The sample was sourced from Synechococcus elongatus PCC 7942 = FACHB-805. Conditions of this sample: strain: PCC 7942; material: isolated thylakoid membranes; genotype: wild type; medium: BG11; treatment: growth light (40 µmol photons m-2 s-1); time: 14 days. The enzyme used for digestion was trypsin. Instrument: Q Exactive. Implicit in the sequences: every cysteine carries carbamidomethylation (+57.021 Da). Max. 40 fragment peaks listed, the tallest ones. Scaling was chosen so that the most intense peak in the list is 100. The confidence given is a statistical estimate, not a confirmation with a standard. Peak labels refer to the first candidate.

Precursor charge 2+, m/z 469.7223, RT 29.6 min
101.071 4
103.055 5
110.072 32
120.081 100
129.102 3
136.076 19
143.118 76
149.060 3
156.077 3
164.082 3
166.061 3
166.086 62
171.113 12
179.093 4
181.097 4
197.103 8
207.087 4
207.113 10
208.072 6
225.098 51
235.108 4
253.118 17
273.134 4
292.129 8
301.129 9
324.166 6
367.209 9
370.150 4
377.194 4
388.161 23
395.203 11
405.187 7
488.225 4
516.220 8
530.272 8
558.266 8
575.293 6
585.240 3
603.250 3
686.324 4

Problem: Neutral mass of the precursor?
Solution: With 1.00728 as the proton mass, (m/z − 1.00728) × 2 = 937.430 Da.

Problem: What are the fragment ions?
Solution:
166.086 y1
253.118 y2
171.113 b2
395.203 b4
558.266 b5
686.324 b6
235.108 y2-H2O
377.194 b4-H2O
143.118 a2
367.209 a4
530.272 a5
197.103 int. SH-CO
207.087 int. SH-H2O
225.098 int. SH
273.134 int. HY-CO
292.129 int. YQ
301.129 int. HY
324.166 int. VSH
370.150 int. SHY-H2O
388.161 int. SHY
516.220 int. SHYQ
101.071 Imm-Q
110.072 Imm-H
120.081 Imm-F
136.076 Imm-Y

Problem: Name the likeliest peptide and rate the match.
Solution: AVSHYQSF, almost certain, 98%

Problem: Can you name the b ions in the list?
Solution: b2, b4, b5 and b6.

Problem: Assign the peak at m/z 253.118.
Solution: m/z 253.118 is identified as y2, representing the last 2 residues (SF), charge 1+.